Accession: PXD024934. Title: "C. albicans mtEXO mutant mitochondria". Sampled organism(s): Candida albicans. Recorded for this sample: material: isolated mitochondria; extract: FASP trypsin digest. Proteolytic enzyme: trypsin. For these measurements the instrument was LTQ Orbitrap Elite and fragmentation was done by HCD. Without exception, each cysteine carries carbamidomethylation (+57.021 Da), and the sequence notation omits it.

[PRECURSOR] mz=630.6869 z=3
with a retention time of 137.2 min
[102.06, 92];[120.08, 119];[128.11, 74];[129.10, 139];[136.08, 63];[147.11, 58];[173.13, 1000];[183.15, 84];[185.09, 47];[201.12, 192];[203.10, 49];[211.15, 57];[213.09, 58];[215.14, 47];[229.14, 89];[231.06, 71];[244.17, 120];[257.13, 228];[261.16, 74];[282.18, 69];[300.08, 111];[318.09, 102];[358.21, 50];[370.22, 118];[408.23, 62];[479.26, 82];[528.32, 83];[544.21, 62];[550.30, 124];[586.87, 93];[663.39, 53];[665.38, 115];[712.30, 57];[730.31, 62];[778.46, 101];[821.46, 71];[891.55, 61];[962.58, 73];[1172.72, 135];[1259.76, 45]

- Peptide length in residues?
  It has 18 residues.

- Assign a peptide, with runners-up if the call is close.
  1) SIDDSLSPLAILHGINPK	very high, 99%

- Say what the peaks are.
  173.13 = a2, 201.12 = b2, 129.10 = y1-H2O, 1172.72 = y11, 244.17 = y2, 665.38 = y6, 300.08 = int. DDS-H2O, 318.09 = int. DDS, 778.46 = y7, 586.87 = y11++, 183.15 = int. PL-CO, 528.32 = y5, 962.58 = y9, 231.06 = int. DD, 282.18 = int. PLA, 891.55 = y8, 147.11 = y1, 211.15 = int. PL, 358.21 = y3, 185.09 = int. SP, 1259.76 = y12